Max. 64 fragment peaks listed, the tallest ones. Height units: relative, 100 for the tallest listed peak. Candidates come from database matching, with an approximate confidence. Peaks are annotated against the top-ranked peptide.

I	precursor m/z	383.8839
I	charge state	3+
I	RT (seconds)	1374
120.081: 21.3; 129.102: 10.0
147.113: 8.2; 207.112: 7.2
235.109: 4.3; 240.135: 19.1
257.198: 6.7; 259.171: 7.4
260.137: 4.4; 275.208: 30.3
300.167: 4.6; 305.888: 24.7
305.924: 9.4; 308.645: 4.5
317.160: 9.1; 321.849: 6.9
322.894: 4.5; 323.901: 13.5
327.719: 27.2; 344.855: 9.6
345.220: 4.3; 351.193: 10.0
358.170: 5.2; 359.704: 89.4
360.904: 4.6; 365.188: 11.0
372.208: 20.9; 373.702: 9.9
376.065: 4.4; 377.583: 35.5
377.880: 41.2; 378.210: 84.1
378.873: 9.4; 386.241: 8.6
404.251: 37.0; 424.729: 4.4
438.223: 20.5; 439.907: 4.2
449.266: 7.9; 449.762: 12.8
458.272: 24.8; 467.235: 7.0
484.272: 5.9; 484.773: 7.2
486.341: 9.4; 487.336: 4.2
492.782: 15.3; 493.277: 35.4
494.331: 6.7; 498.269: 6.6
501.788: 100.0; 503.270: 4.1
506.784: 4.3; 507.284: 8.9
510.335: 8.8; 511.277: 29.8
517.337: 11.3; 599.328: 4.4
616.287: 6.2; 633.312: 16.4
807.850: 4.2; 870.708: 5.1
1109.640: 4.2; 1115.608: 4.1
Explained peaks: y1 +K 147.113 | y2 +K 275.208 | y3 +E 404.251 | y4 +I 517.337 | y4++ 259.171 | y7++ +RQN 458.272 | y8++ +S 501.788 | b2 +FS 235.109 | b4++ +RQ 260.137 | b5 +N 633.312 | b5++ 317.160 | b6++ +I 373.702 | b7++ +E 438.223 | y1-H2O 129.102 | y2-H2O 257.198 | y3-H2O 386.241 | y7-H2O++ 449.266 | y7-NH3++ 449.762 | y8-H2O++ 492.782 | y8-NH3++ 493.277 | b5-NH3 616.287 | b5-NH3++ 308.645 | b6-NH3++ 365.188 | a2 207.112 | p-H2O+++ 377.880 | p-NH3+++ 378.210 | imm F 120.081
Shortlist:
- FSRQNIEKK | very strong
Chemical formula: C50H84N16O15; Monoisotopic mass: 1148.6302 Da; Precursor error: -0.3 ppm; Share of listed intensity explained: 56%; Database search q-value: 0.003; From protein: Caveolae-associated protein 2 (CAVIN2, O95810); Protein positions: 246-254; Protein's organism: Homo sapiens; Order not fixed by the main ion series: R3-Q4

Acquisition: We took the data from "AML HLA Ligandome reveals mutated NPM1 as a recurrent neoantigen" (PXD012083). The biological source of the sample is Homo sapiens. Conditions of this sample: material: peripheral blood mononuclear cells; clinical group: acute myeloid leukemia; extract: HLA-bound peptides (immunoprecipitation). These are peptides measured without any protease digest. The fragmentation method was CID.